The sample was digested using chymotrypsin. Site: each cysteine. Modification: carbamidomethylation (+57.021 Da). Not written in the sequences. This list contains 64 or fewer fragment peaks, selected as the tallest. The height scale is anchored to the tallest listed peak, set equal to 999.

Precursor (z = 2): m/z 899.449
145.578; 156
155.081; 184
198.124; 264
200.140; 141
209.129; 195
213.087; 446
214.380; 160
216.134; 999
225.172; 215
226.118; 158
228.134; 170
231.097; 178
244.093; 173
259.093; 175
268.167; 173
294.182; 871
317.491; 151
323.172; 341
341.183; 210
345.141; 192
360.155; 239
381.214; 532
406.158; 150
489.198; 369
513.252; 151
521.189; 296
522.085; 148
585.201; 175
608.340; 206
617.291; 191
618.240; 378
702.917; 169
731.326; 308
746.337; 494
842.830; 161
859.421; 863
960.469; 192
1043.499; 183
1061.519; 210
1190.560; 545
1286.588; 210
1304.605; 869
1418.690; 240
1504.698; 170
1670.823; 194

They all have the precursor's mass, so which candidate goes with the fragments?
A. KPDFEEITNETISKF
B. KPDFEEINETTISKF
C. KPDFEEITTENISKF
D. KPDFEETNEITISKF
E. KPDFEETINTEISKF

Pick C, KPDFEEITTENISKF. b and y ions matched in the spectrum: 9 for A, 8 for B, 11 for C, 7 for D and 8 for E.

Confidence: 0.99
Assigned peaks: 198.12: internal-SK-H2O, 200.14: internal-NI-CO, 209.13: b2-NH3, 213.09: internal-PD, 216.13: internal-SK, 228.13: internal-NI, 231.10: internal-TE, 244.09: internal-EN, 259.09: internal-EE, 294.18: y2, 323.17: b3-H2O, 341.18: b3, 345.14: internal-TEN, 360.16: internal-PDF, 381.21: y3, 489.20: internal-PDFE, 521.19: internal-DFEE, 608.34: y5, 617.29: b5, 618.24: internal-PDFEE, 731.33: internal-PDFEEI, 746.34: b6, 859.42: b7, 960.47: b8, 1043.50: b9-H2O, 1061.52: b9, 1190.56: b10, 1286.59: b11-H2O, 1304.61: b11